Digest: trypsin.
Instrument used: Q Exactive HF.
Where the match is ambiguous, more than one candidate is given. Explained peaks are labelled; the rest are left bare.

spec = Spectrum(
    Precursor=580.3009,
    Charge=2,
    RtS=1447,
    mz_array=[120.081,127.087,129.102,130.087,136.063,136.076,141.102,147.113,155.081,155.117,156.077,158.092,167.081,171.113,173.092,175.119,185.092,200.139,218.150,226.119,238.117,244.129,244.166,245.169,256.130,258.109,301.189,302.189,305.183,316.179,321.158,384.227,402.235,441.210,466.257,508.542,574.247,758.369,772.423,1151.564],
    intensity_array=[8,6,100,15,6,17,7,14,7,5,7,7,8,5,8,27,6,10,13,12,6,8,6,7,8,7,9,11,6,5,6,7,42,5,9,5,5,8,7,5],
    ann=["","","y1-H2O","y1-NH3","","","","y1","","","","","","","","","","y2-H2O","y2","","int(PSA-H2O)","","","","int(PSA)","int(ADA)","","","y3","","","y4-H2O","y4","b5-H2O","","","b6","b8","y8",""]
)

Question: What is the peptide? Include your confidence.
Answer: GSDKADALPSAK
How sure: 0.99